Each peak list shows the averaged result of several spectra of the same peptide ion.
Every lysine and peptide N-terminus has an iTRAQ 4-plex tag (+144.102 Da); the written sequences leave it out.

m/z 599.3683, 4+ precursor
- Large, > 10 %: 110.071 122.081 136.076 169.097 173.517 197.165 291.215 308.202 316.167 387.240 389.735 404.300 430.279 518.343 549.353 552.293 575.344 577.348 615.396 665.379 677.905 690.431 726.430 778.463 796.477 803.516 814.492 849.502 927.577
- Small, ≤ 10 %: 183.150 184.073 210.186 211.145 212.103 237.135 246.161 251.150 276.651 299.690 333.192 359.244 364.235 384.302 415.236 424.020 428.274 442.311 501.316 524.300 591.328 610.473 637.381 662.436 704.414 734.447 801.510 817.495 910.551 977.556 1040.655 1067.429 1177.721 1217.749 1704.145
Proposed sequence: TLAFILPAFVHILAQPNLK (confidence 99%)
Mods: only the fixed ones
Calculated monoisotopic mass: 2393.4442 Da
Bond coverage: 14 of 18
Order not fixed by the main ion series: P7-V10, A14-Q15
Fragment matches:
| m/z | ion |
|---|---|
| 577.35 | b4 |
| 615.40 | y4 |
| 430.28 | b3 |
| 690.43 | b5 |
| 308.20 | y4++ |
| 404.30 | y2 |
| 552.29 | PAFVH internal |
| 291.22 | y1 |
| 549.35 | a4 |
| 803.52 | b6 |
| 677.91 | b11++ |
| 110.07 | imm(H) |
| 665.38 | PAFVHI internal |
| 316.17 | PAF internal |
| 796.48 | y13++ |
| 169.10 | PA internal |
| 927.58 | y7 |
| 726.43 | y5-NH3 |
| 518.34 | y3 |
| 814.49 | y6 |
| 251.15 | HI internal |
| 1040.66 | y8 |
| 415.24 | PAFV internal |
| 211.15 | LP internal |
| 212.10 | PN internal |
| 734.45 | b12++ |
| 501.32 | y3-NH3 |
| 359.24 | b2 |
| 1217.75 | b10 |
| 1177.72 | y9 |
| 910.55 | y7-NH3 |
| 299.69 | y4-NH3++ |
| 183.15 | LP-CO internal |
| 364.24 | HIL internal |
| 662.44 | a5 |
| 237.14 | VH internal |
| 246.16 | b1 |
| 817.50 | b14-H2O++ |

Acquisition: organism=Plasmodium falciparum. For these spectra the fragmentation method was HCD.